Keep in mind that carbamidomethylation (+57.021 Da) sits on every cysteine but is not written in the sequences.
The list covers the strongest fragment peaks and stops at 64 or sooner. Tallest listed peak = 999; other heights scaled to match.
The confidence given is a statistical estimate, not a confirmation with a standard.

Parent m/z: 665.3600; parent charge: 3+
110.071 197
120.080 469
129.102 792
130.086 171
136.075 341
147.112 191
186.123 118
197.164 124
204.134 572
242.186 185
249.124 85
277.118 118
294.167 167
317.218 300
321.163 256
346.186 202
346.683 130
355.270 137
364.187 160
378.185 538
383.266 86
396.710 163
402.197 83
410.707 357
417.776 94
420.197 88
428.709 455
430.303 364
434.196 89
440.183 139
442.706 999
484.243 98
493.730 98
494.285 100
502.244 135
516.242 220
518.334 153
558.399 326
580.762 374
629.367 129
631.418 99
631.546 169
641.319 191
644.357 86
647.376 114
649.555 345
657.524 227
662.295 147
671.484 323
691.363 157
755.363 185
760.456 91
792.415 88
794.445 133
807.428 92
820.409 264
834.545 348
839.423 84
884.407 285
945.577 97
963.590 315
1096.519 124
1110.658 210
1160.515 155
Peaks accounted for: 147.112 (y1 +K), 204.134 (y2 +G), 317.218 (y3 +L), 430.303 (y4 +L), 558.399 (y5 +K), 671.484 (y6 +L), 834.545 (y7 +Y), 417.776 (y7++), 963.590 (y8 +E), 1110.658 (y9 +F), 294.167 (b2 +HR), 494.285 (b4 +VT), 641.319 (b5 +M[Oxidation]), 321.163 (b5++), 755.363 (b6 +N), 378.185 (b6++), 884.407 (b7 +E), 442.706 (b7++), 516.242 (b8++ +F), 1160.515 (b9 +E), 580.762 (b9++), 662.295 (b10++ +Y), 839.423 (b13++ +LKL), 129.102 (y1-H2O), 130.086 (y1-NH3), 186.123 (y2-H2O), 945.577 (y8-H2O), 792.415 (y13-H2O++), 691.363 (b6-CH4SO), 820.409 (b7-CH4SO), 434.196 (b7-NH3++), 1096.519 (b9-CH4SO), 242.186 (int LK), 249.124 (int EF-CO), 277.118 (int EF), 355.270 (int LKL), 440.183 (int FEY), 518.334 (int YLKL), 110.071 (H immonium), 120.080 (F immonium), 136.075 (Y immonium)
Rank 1: HRVTM[Oxidation]NEFEYLKLLGK (high)
Mass error: +6.3 ppm; Matched intensity: 74%; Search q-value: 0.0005; Order not shown by the fragments: H1-R2, V3-T4

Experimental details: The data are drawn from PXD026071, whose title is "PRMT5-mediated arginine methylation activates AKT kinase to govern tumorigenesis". The sample was sourced from Homo sapiens. The study asks whether arginine methylation directly regulates AKT kinase activity and identifies PRMT5-mediated symmetric dimethylation of AKT1 at R391. For mass spectrometry, HA-AKT1 was expressed in HEK293T cells, immunoprecipitated, gel-purified and digested to map the methylation site. Recorded for this sample: strain: HEK293T; material: cells; genotype: HA-AKT1 overexpression; time: 48 h post transfection; extract: HA immunoprecipitation, AKT1 gel band. Proteolytic enzyme: trypsin. Instrument and fragmentation method: Orbitrap Fusion Lumos, HCD.